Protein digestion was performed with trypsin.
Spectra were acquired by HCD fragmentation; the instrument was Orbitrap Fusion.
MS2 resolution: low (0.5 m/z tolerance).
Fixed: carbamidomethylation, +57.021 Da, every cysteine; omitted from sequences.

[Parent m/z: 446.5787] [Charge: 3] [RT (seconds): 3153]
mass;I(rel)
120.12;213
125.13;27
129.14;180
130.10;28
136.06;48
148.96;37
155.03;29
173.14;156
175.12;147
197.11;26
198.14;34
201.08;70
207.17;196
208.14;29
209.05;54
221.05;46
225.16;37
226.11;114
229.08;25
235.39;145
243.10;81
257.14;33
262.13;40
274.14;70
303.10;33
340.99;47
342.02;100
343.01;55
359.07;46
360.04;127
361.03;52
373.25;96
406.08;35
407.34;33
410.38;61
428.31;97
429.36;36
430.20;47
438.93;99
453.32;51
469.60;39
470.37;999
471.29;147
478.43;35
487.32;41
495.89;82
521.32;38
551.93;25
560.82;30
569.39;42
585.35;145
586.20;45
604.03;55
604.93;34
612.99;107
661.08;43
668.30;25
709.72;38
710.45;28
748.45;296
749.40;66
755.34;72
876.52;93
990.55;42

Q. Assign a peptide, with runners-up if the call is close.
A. LSFNKYDPVVR
Estimated probability: 99%

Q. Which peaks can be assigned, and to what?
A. y1 (175.12) | y2 (274.14) | y3 (373.25) | y4 (470.37) | y5 (585.35) | y6 (748.45) | y7 (876.52) | y7++ (438.93) | y8 (990.55) | y8++ (495.89) | y9++ (569.39) | y10++ (612.99) | b2 (201.08) | y2-NH3 (257.14) | y4-NH3 (453.32) | a2 (173.14) | imm. F (120.12) | imm. Y (136.06) | y4 M+1 (471.29) | y5 M+1 (586.20) | y6 M+1 (749.40)

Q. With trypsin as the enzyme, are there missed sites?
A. After K5; 1 in total.

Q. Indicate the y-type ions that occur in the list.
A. y1, y2, y3, y4, y5, y6, y7, y8, y9 and y10.

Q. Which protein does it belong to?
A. 50S ribosomal protein L33 (rpmG, A0ABU5LR36, Sphingomonas sanguinis), residues 34 to 44.